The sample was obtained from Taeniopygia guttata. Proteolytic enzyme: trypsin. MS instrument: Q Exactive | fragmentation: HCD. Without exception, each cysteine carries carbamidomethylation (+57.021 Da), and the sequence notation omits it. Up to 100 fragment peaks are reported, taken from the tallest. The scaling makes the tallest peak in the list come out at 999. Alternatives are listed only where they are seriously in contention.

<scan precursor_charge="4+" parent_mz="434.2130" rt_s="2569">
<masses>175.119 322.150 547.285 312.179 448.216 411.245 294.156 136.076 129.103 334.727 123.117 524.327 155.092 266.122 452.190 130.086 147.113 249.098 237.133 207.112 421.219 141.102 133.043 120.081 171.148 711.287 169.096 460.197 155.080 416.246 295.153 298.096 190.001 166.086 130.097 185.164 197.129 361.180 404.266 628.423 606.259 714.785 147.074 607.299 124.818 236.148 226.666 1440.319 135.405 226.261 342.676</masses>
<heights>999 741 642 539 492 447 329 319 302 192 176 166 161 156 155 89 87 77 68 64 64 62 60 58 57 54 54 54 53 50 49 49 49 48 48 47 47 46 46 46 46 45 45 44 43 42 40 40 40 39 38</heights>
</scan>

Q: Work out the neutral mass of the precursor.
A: Result 1732.823 Da; calc: (m/z − 1.00728) × 4.

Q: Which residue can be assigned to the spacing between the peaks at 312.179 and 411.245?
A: The spacing comes out at 99.066. That corresponds to valine (V), residue mass 99.068.

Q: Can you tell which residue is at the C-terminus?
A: Arginine, i.e. R.

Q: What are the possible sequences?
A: HQADVCHAYQIVHR
How sure: 99%
Other possibilities: -

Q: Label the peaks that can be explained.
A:
  133.043 imm(C(cam))
  136.076 imm(Y)
  175.119 y1
  249.098 b2-17
  266.122 b2
  295.153 y2-17
  312.179 y2
  411.245 y3
  452.190 b4
  460.197 b8^2+
  524.327 y4
  711.287 b6

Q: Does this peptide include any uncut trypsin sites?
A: It has none.

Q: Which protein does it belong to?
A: Legumain (LGMN, A0A674GR45), residues 45 to 58.

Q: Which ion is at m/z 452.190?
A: Assignment for m/z 452.190: b4, i.e. the first 4 residues (HQAD), charge 1+.

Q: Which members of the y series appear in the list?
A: y1, y2, y3 and y4.